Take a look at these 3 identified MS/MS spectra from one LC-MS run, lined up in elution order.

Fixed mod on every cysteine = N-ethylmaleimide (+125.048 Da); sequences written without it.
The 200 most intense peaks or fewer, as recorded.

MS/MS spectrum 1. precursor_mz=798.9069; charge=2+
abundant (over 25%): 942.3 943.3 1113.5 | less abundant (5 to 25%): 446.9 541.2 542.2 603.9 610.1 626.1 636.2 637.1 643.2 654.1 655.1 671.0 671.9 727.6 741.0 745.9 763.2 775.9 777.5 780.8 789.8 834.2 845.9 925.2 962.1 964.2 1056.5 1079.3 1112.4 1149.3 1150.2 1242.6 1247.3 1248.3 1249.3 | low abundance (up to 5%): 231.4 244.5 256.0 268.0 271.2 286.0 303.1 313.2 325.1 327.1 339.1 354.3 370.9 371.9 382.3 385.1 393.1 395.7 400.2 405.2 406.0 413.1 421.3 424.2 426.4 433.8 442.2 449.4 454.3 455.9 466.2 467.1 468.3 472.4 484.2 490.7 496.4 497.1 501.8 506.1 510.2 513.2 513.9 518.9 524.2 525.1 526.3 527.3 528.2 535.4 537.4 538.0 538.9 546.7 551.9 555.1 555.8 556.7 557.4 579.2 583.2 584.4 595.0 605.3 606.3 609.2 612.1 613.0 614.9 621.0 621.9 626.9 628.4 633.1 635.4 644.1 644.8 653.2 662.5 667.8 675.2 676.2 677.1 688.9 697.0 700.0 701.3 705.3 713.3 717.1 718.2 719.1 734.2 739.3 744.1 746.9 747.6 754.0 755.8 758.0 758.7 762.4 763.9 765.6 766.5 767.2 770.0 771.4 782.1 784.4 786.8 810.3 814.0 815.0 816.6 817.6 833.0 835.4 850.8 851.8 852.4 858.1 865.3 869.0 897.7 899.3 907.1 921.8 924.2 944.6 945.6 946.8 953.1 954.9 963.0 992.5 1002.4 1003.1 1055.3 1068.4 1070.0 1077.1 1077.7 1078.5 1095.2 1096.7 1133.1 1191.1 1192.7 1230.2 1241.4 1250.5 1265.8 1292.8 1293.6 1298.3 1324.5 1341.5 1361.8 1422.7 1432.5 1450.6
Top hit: AAIVEGLPSDHTTER picked at isotope +1 (very high)
Assignments: 256.0 [b3], 286.0 [y2-18], 327.1 [a4], 405.2 [y3], 466.2 [b5-18], 484.2 [b5], 506.1 [y4], 541.2 [b6], 636.2 [b7-18], 643.2 [y5], 644.1 [y5 M+1], 654.1 [b7], 671.0 [y12^2+], 727.6 [y13^2+], 924.2 [y8-18], 942.3 [y8], 1055.3 [y9], 1112.4 [y10], 1241.4 [y11]

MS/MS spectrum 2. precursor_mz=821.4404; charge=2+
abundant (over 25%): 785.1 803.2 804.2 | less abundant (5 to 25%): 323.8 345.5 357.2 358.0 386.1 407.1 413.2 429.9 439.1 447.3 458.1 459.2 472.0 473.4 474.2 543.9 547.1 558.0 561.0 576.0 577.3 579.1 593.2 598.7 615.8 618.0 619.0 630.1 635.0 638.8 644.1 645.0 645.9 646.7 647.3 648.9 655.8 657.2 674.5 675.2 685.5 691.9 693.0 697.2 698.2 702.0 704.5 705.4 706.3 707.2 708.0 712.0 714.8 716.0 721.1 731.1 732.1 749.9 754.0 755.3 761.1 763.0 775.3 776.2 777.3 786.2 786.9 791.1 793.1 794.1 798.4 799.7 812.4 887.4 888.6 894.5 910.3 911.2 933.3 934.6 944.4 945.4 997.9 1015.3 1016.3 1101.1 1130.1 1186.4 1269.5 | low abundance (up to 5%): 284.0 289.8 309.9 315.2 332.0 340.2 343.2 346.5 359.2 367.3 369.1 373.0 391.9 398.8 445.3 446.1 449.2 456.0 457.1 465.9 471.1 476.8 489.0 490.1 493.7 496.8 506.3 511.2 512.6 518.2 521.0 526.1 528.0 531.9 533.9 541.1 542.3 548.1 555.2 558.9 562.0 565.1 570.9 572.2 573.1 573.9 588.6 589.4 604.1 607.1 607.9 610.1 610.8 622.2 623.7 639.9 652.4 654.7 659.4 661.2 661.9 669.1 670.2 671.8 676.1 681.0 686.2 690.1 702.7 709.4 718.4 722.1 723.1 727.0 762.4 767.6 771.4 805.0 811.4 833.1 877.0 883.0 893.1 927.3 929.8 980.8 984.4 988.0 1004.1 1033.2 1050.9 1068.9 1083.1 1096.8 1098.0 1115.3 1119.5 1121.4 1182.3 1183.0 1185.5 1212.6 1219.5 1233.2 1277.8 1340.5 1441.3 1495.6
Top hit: INEVAVAGGVSANNGLR picked at isotope +1 (very high)
Assignments: 439.1 [b4-17], 558.0 [y12^2+], 573.1 [y5], 593.2 [y13^2+], 644.1 [y6], 697.2 [b7], 731.1 [y7], 793.1 [b9-18], 794.1 [b9-18 M+1], 887.4 [y9], 888.6 [y9 M+1], 910.3 [b10], 911.2 [b10 M+1], 944.4 [y10], 1015.3 [y11], 1185.5 [y13]

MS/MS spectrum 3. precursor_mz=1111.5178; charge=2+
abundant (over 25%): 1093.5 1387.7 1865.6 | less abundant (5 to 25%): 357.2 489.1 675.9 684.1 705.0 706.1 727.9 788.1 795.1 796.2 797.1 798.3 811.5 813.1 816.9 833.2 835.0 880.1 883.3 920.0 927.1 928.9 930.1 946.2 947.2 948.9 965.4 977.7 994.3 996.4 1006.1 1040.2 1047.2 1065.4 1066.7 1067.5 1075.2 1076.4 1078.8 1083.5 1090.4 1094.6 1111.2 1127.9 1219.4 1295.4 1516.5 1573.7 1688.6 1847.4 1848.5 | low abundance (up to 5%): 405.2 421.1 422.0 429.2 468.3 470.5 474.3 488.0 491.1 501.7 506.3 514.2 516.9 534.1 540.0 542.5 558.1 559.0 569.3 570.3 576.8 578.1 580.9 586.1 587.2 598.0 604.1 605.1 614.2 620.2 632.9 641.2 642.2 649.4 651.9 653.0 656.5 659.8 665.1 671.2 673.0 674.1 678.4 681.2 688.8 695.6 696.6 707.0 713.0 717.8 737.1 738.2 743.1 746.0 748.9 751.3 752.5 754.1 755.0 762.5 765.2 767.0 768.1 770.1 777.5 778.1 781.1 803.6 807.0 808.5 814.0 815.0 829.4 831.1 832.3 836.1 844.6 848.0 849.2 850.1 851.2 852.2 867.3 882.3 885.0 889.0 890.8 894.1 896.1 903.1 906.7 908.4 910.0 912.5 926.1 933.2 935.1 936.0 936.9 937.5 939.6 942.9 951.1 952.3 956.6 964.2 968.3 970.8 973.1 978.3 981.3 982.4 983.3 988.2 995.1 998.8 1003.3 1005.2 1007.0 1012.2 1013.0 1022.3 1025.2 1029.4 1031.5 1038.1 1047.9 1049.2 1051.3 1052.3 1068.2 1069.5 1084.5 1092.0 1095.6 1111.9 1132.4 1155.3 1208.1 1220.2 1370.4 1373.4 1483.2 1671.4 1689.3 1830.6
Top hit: IYADAN[Deamidated]GEPAEYNENNVPLK (high)
Assignments: 357.2 [y3], 534.1 [b5], 570.3 [y5], 684.1 [y6], 706.1 [b7], 707.0 [b7 M+1], 835.0 [b8], 836.1 [b8 M+1], 880.1 [y16^2+], 927.1 [y8], 1003.3 [b10], 1090.4 [y9], 1132.4 [b11], 1219.4 [y10], 1220.2 [y10 M+1], 1295.4 [b12], 1387.7 [y12], 1516.5 [y13], 1573.7 [y14], 1688.6 [y15], 1847.4 [b17-18], 1848.5 [b17-18 M+1], 1865.6 [b17]

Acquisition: Digestion protease: trypsin. The instrument was Orbitrap Fusion Lumos, and the fragmentation method was CID. Expect fragment mass errors of up to 0.5 m/z.